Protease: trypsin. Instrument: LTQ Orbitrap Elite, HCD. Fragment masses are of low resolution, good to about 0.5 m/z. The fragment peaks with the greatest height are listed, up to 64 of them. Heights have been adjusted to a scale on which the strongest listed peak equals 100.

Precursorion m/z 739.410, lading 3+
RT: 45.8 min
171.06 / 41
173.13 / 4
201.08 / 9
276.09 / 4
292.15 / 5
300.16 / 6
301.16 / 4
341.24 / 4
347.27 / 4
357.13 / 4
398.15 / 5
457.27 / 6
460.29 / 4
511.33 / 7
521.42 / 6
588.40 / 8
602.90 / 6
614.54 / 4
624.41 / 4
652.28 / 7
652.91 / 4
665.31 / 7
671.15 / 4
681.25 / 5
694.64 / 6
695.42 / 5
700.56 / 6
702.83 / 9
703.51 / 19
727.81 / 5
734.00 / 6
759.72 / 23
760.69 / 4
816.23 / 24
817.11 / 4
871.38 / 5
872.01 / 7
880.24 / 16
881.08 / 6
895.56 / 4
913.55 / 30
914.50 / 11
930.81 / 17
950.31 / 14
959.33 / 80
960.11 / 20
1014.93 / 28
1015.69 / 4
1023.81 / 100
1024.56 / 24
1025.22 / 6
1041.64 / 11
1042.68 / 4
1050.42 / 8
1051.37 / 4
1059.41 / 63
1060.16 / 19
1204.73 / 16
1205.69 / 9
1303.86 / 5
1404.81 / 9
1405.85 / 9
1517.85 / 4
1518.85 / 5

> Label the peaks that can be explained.
y2 +EK 276.09, y3 +A 347.27, y4 +L 460.29, y5 +Q 588.40, y6 +D 703.51, y9 +KPI 1041.64, y9^2 521.42, y10 +Y 1204.73, y10^2 602.90, y12 +TV 1404.81, y12^2 702.83, y13 +L 1517.85, y13^2 759.72, y14^2 +L 816.23, y15^2 +Q 880.24, y16^2 +T 930.81, y17^2 +G 959.33, y18^2 +E 1023.81, y19^2 +A 1059.41, b2 +VA 171.06, b3 +E 300.16, b4 +G 357.13, y17-H2O^2 950.31, y8 or b9 913.55, y18-H2O^2 or y18-NH3^2 1014.93, y9 13C 1042.68, y10 13C 1205.69, y12 13C 1405.85, y13 13C 1518.85

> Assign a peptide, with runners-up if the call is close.
VAEGTQLLTVYKPIDQLAEK
Posterior probability: 0.99

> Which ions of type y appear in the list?
y2, y3, y4, y5, y6, y9, y10, y12, y13, y14, y15, y16, y17, y18 and y19.

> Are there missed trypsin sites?
The peptide contains none.

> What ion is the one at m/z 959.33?
The m/z 959.33 peak is y17^2, meaning the last 17 residues (GTQLLTVYKPIDQLAEK), charge 2+.